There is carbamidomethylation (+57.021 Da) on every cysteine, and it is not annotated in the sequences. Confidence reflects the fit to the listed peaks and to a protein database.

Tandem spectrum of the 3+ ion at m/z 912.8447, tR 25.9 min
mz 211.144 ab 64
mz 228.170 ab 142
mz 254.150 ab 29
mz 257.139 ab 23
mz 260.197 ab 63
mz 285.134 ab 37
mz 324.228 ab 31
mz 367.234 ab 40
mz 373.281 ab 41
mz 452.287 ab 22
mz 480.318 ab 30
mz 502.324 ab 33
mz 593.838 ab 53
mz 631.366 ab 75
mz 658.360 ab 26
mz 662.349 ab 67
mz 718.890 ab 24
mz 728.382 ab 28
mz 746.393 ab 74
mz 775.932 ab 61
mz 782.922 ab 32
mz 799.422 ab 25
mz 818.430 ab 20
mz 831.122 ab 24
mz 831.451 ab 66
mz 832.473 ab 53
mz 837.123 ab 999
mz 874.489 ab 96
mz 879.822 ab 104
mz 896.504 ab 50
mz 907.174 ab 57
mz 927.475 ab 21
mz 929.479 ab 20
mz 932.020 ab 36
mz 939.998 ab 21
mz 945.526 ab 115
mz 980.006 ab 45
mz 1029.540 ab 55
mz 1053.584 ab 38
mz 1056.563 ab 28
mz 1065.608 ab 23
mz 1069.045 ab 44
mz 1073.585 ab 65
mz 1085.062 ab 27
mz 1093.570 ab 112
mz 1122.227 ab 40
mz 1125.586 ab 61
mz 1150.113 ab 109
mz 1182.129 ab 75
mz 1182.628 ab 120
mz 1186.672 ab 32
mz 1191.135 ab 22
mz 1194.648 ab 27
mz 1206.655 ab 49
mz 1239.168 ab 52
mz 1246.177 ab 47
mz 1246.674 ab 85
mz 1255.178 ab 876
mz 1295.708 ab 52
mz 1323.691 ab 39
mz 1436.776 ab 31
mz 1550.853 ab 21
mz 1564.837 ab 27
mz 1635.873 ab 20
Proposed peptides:
  VKPLLQVTRQEEELQAKDEELLK, very high
Calculated monoisotopic mass: 2735.5069 Da; Source protein: Myosin-10 (MYH10, P35580); Residues: 841-863; Species: Homo sapiens; Precursor neutral mass: 2735.512 Da; Residues whose order the peaks leave open: R9-E12
Identified fragments: y21+++ 837.123, y21++ 1255.178, b2 228.170, b20++ 1182.628, y8 945.526, y18++ 1093.570, y19++ 1150.113, y22+++ 879.822, y7 874.489, y21-NH3++ 1246.674, y5 631.366, y6 746.393, y9 1073.585, b2-NH3 211.144, y2 260.197, b13++ 775.932, parent-NH3+++ 907.174, y17++ 1029.540, y10++ 593.838, b14++ 832.473, b22++ 1295.708, b21++ 1239.168, b15++ 896.504, y20++ 1206.655, y21-H2O++ 1246.177, y16++ 980.006, y3 373.281, b18++ 1053.584, b16++ 932.020, y4 502.324, y10 1186.672, internal PLL 324.228, y6-H2O 728.382, y9-NH3 1056.563, y18-NH3++ 1085.062, y11++ 658.360, internal PLLQ 452.287, b13 1550.853, y15++ 929.479

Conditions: The sample derives from Homo sapiens. Experimental condition: strain: HEK293T; material: cells; treatment: MAGED2 wild type bait; genotype: MAGED2 wild type. Peptides were generated by digestion with trypsin. Fragmentation was carried out by HCD.